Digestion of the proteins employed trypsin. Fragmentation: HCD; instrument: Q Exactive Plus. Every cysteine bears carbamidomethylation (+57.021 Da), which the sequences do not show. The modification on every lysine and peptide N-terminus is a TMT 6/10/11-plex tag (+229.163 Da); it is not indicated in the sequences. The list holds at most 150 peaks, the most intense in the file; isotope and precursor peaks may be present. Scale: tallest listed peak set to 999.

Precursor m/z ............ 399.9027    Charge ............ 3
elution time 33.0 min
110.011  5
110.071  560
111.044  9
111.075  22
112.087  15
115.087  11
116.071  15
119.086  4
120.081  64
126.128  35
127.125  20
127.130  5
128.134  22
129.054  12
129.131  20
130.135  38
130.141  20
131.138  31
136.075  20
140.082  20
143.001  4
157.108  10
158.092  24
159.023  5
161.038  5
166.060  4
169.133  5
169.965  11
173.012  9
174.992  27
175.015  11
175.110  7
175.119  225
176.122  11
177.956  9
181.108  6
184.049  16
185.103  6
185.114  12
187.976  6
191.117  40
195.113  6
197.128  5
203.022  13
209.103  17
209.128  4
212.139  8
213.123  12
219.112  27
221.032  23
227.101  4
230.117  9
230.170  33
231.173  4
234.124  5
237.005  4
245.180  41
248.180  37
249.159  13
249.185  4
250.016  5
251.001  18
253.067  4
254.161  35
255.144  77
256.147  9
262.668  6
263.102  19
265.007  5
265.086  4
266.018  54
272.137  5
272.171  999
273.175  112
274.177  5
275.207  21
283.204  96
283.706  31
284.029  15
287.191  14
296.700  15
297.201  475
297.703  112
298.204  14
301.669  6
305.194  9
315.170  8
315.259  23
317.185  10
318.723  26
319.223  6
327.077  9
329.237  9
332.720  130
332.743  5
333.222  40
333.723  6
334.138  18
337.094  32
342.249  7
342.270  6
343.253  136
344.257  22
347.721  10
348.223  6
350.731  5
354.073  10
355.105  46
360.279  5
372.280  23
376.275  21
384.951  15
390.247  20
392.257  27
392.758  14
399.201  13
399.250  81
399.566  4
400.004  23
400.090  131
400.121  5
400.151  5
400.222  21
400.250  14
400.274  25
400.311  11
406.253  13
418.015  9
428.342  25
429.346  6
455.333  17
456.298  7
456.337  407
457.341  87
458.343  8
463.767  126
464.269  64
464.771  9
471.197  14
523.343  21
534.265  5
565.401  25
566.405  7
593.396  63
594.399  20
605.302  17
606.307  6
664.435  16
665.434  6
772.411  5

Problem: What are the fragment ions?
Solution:
* 175.119 = y1
* 272.171 = y2
* 534.265 = y4
* 605.302 = y5
* 343.253 = b1
* 456.337 = b2
* 593.396 = b3
* 297.201 = b3++
* 664.435 = b4
* 332.720 = b4++
* 406.253 = b5++
* 463.767 = b6++
* 157.108 = y1-H2O
* 158.092 = y1-NH3
* 254.161 = y2-H2O
* 255.144 = y2-NH3
* 315.259 = a1
* 428.342 = a2
* 565.401 = a3
* 181.108 = int. HA-CO
* 191.117 = int. AF-CO
* 209.103 = int. HA
* 219.112 = int. AF
* 263.102 = int. FD
* 334.138 = int. AFD
* 471.197 = int. HAFD
* 110.071 = imm. H
* 112.087 = imm. R-NH3
* 120.081 = imm. F
* 230.170 = tag ion
* 126.128 = tag reporter
* 127.125 = tag reporter
* 127.130 = tag reporter
* 128.134 = tag reporter
* 129.131 = tag reporter
* 130.135 = tag reporter
* 130.141 = tag reporter
* 131.138 = tag reporter
* 111.075 = imm. H 13C
* 176.122 = y1 13C
* 231.173 = tag ion 13C
* 256.147 = y2-NH3 13C
* 273.175 = y2 13C
* 274.177 = y2 13C2
* 297.703 = b3++ 13C
* 298.204 = b3++ 13C2
* 333.222 = b4++ 13C
* 333.723 = b4++ 13C2
* 344.257 = b1 13C
* 429.346 = a2 13C
* 457.341 = b2 13C
* 458.343 = b2 13C2
* 464.269 = b6++ 13C
* 464.771 = b6++ 13C2
* 566.405 = a3 13C
* 594.399 = b3 13C
* 606.307 = y5 13C
* 665.434 = b4 13C

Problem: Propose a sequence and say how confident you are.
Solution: {"LLHAFDPR": "very high"}

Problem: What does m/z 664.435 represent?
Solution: The m/z 664.435 peak is b4, meaning the first 4 residues (LLHA), charge 1+.

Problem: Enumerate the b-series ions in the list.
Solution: b1, b2, b3, b4, b5 and b6.

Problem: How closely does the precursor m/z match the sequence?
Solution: By calculation the m/z is 399.9029, which means an error of -0.5 ppm.